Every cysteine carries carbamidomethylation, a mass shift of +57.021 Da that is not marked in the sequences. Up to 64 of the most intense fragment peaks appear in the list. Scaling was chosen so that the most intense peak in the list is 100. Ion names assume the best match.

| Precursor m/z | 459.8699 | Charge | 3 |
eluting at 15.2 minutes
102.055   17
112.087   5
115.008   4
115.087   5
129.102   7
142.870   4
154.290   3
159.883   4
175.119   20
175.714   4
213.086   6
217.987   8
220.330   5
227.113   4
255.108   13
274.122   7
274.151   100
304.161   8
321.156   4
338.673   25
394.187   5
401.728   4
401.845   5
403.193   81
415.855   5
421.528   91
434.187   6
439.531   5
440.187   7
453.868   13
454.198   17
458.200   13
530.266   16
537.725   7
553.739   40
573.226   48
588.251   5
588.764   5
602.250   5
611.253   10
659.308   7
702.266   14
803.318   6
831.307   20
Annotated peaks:
ion	m/z
imm. E	102.055
imm. R-NH3	112.087
y_1	175.119
b_2-NH3	255.108
y_4(2+)	274.151
y_2	304.161
y_5(2+)	338.673
y_6-H2O(2+)	394.187
y_6(2+)	403.193
y_10(3+)	421.528
b_4-H2O	440.187
prec-H2O(3+)	453.868
prec-NH3(3+)	454.198
b_4	458.200
y_4-NH3	530.266
b_9(2+)	537.725
y_9(2+)	553.739
b_5	573.226
b_10(2+)	602.250
y_5-NH3	659.308
b_6	702.266
a_7	803.318
b_7	831.307
Candidates, best first:
  DRGEDEESRER (0.99)
Chemical formula: C51H84N20O25 | Calculated monoisotopic mass: 1376.5916 Da | Bonds covered: 8 of 10 | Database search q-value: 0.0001 | Species: Mus musculus | Measured neutral mass: 1376.588 Da | Residues whose order the peaks leave open: G3-E4, S8-R9

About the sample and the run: Sample organism: Mus musculus. Conditions of this sample: strain: E14 mouse embryonic stem cells; material: cell lysate; genotype: stable expression of human PADI4; extract: cyclic peptide pull-down. Proteins were digested with trypsin. MS/MS on Q Exactive, fragmentation by HCD.